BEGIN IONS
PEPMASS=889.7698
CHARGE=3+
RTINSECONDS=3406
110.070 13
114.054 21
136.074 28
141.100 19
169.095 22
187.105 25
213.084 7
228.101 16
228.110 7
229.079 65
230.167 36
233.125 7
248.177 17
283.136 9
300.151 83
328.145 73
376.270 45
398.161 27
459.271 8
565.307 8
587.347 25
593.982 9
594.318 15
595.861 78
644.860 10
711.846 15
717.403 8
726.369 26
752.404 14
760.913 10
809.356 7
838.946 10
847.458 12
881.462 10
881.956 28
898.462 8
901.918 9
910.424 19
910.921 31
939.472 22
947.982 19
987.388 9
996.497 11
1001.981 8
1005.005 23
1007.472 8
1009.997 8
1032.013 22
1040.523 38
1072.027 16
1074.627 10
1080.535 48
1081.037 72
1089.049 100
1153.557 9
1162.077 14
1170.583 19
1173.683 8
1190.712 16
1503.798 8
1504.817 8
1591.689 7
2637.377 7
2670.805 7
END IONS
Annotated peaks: 376.270 y1 +K(tmt) | 1190.712 y8 | 595.861 y8++ | 717.403 y10++ +QD | 760.913 y11++ +S | 947.982 y15++ | 1005.005 y16++ +N | 1040.523 y17++ +A | 1089.049 y18++ +P | 1170.583 y19++ +Y | 114.054 b1 +(ac)-A | 229.079 b2 +D | 328.145 b3 +V | 1074.627 y7-NH3 | 1173.683 y8-NH3 | 587.347 y8-NH3++ | 644.860 y9-NH3++ | 1503.798 y11-NH3 | 752.404 y11-NH3++ | 881.462 y14-H2O++ | 881.956 y14-NH3++ | 939.472 y15-NH3++ | 996.497 y16-NH3++ | 1032.013 y17-NH3++ | 1080.535 y18-NH3++ | 1162.077 y19-NH3++ | 300.151 a3 | 141.100 PA-CO internal | 169.095 PA internal | 283.136 PAN internal | 398.161 PAND internal | 136.074 imm. Y | 230.167 intact tag | 1081.037 y18-NH3++ isotope
Leading candidate: (ac)-ADVYPANDSTASQDVANRFARK(tmt)
Estimated probability: 90%
Modifications: acetylation on the N-terminus and a TMT 6/10/11-plex tag on K22; Calculated mass: 2666.3251 Da; Intensity explained: 74%; Bonds covered: 11 of 21; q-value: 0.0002

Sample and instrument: The biological material was derived from Mus musculus. Sample conditions: run type: fraction series; material: striatum; mixed conditions: vehicle + L-dopa and sitagliptin + L-dopa; fraction: fraction 11. Protease for the digest: trypsin. MS/MS on Orbitrap Exploris 240, fragmentation by HCD.